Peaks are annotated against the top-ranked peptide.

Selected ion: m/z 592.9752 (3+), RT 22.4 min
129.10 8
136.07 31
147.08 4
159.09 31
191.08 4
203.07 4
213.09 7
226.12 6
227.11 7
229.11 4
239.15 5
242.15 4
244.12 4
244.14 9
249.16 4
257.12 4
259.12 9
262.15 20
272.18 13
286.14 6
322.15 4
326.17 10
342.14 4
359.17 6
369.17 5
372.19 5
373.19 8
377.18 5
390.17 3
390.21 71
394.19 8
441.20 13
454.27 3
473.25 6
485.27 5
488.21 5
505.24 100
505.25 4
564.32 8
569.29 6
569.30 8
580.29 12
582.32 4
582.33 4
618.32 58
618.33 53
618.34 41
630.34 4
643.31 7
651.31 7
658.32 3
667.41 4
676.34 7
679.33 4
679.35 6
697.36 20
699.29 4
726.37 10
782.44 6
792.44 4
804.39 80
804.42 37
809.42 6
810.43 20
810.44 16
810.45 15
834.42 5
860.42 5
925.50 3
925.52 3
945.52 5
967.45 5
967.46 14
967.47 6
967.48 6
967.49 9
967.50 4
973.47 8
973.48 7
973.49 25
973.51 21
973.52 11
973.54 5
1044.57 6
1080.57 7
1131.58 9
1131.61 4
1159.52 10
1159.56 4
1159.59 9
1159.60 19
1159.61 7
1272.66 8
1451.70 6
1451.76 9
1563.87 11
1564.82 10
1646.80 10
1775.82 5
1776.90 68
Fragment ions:
147.08	y1
390.21	y3
505.24	y4
618.33	y5
804.39	y6
967.46	y7
1080.57	y8
1451.70	y11
726.37	y11++
1564.82	y12
213.09	b2
326.17	b3
441.20	b4
569.29	b5
697.36	b6
810.43	b7
973.49	b8
1159.59	b9
580.29	b9++
1272.66	b10
286.14	y2-NH3
372.19	y3-H2O
373.19	y3-NH3
488.21	y4-NH3
244.12	y4-H2O++
394.19	y6-NH3++
679.35	b6-H2O
792.44	b7-H2O
782.44	a7
1131.58	a9
1776.90	precursor
203.07	internal DS
242.15	internal QL
244.14	internal SR
359.17	internal DSR
454.27	internal PLDK
485.27	internal LDKQ
582.32	internal PLDKQ
136.07	Y immonium
159.09	W immonium
Likeliest peptide: DPLDKQLYWIDSRQ
Confidence: firm, 99%
Calculated monoisotopic mass: 1775.8842 Da | Mass error: +11.0 ppm | Share of listed intensity explained: 57% | Source protein: Low-density lipoprotein receptor-related protein 6 (LRP6, O75581) | Order not fixed by the main ion series: D1-P2, S12-R13

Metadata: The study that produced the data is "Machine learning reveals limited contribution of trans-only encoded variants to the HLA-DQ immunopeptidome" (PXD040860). Source species: Homo sapiens. The sample: run type: fraction series; strain: IHW09061; material: HLA-homozygous B lymphoblastoid cells; medium: RPMI with 15% fetal bovine serum and sodium pyruvate; extract: HLA-DQ-bound peptides (SPVL3 antibody affinity eluate); fraction: RP-HPLC fraction 22. The samples were not digested with a protease. The mass spectrometer was TripleTOF 5600.